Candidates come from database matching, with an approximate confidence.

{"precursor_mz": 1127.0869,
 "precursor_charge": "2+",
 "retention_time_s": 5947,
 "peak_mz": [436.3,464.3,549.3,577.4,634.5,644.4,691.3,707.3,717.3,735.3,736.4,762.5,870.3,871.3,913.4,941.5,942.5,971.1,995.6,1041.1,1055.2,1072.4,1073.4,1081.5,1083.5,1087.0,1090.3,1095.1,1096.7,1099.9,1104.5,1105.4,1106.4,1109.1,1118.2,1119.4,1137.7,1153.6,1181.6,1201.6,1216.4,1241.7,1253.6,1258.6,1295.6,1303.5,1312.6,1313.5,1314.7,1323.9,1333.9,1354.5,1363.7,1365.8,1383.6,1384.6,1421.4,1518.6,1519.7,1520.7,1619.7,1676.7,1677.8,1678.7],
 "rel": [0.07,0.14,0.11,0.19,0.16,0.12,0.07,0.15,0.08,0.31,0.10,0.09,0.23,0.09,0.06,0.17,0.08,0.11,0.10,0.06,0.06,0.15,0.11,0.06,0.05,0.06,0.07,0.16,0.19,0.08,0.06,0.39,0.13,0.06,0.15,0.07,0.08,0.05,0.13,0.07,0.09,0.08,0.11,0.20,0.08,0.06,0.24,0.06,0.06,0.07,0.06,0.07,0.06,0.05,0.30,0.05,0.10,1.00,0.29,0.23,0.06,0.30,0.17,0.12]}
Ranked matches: {"[TMT6plex]-SFIGTPYWMAPEVAAVER": "99%"}
Chemical formula: C102[13C]4H158N23[15N]O28S; Precursor mass error: +4.0 ppm; Matched intensity: 63%; Bond coverage: 9 of 17; Stretches of unproven order: S1-F2, P6-Y7, P11-E12, V13-R18
Fragment ions:
644.4 → y6
870.3 → y8
941.5 → y9
1072.4 → y10
1258.6 → y11
1518.6 → y13
1619.7 → y14
1676.7 → y15
464.3 → b2
577.4 → b3
634.5 → b4
735.3 → b5
995.6 → b7
1181.6 → b8
1312.6 → b9
1383.6 → b10
717.3 → b5-H2O
1365.8 → b10-H2O
436.3 → a2
549.3 → a3
707.3 → a5
1153.6 → a8
1118.2 → parent-H2O^2
736.4 → b5 iso1
871.3 → y8 iso1
942.5 → y9 iso1
1073.4 → y10 iso1
1313.5 → b9 iso1
1384.6 → b10 iso1
1519.7 → y13 iso1
1677.8 → y15 iso1

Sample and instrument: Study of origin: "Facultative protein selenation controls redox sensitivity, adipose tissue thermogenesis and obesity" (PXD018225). Species of origin: Mus musculus. Proteins were proteolysed with trypsin. Spectra were acquired by CID fragmentation; the instrument was LTQ Orbitrap Velos. Expect fragment mass errors of up to 0.5 m/z.